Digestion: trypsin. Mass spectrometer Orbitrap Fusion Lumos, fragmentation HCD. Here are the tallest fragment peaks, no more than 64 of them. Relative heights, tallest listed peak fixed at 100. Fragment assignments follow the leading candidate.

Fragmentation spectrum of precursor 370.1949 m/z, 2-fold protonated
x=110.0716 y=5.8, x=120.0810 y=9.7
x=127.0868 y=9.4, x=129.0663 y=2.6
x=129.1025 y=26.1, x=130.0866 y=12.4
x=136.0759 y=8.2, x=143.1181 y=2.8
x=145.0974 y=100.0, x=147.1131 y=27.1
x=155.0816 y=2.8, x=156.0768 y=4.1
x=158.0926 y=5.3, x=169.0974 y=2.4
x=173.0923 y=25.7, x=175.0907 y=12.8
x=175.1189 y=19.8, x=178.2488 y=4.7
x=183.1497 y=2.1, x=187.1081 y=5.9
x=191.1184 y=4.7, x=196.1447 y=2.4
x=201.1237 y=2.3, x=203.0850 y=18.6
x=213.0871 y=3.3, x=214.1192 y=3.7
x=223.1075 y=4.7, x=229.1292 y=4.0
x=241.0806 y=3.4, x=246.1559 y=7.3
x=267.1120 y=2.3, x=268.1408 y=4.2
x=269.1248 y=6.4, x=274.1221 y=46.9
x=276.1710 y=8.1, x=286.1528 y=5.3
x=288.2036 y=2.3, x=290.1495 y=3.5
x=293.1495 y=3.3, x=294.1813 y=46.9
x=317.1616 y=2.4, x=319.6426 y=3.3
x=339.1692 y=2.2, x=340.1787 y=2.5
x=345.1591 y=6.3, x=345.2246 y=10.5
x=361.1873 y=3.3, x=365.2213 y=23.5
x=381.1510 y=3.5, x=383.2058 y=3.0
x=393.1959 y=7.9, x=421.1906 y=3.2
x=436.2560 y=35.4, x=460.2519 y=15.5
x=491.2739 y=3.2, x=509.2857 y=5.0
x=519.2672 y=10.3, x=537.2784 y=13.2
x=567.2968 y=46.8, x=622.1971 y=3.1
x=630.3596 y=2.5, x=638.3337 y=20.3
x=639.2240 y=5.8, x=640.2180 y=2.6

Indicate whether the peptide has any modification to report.
No, none.

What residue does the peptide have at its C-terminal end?
K, lysine.

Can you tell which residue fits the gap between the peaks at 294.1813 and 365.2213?
For a gap of 71.0400, the match is alanine (A), with residue mass 71.0371.

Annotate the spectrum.
147.1131: y1 | 294.1813: y2 | 365.2213: y3 | 436.2560: y4 | 567.2968: y5 | 638.3337: y6 | 173.0923: b2 | 129.1025: y1-H2O | 130.0866: y1-NH3 | 276.1710: y2-H2O | 155.0816: b2-H2O | 145.0974: a2 | 361.1873: precursor-H2O^2+ | 175.0907: internal AM-CO | 203.0850: internal AM | 274.1221: internal AMA | 290.1495: internal AAF | 345.1591: internal AMAA | 421.1906: internal MAAF | 120.0810: imm(F)

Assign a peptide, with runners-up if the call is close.
TAMAAFK - 99%
Likely co-fragmented peptide: ERPPGLDVAR/3 at m/z 370.54, with 175.1189: y1 | 246.1559: y2 | 286.1528: b2 | 345.2246: y3 | 383.2058: b3 | 460.2519: y4 | 537.2784: b5 | 630.3596: y6